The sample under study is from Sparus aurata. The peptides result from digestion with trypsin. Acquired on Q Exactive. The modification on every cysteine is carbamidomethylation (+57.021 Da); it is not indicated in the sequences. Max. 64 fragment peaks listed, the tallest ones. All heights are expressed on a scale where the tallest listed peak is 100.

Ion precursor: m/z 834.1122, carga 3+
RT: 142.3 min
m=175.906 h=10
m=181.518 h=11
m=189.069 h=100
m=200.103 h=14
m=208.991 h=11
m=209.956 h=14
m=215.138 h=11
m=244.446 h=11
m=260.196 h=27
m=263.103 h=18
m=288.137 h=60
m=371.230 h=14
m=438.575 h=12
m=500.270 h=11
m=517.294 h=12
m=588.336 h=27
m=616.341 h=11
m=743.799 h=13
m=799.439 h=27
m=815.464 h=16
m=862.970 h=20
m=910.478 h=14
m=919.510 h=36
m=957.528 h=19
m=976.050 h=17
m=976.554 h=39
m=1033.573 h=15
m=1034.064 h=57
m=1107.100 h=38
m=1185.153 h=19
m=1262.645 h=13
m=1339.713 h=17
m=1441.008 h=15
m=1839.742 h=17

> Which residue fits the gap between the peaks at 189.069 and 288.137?
Peak-to-peak difference 99.068; matches valine (V), residue mass 99.068.

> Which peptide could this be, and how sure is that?
MGVFDLLQTRPGLDAAQVAQELK
Estimated confidence: very high, 99%

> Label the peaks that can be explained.
y2 at 260.196 | y4 at 517.294 | y5 at 588.336 | y7 at 815.464 | y9 at 957.528 | y13 at 1339.713 | y16^2 at 862.970 | y17^2 at 919.510 | y18^2 at 976.050 | y19^2 at 1033.573 | y20^2 at 1107.100 | y22^2 at 1185.153 | b2 at 189.069 | b3 at 288.137 | y3-H2O at 371.230 | y4-NH3 at 500.270 | internal AQ at 200.103 | internal FD at 263.103 | y18^2 13C at 976.554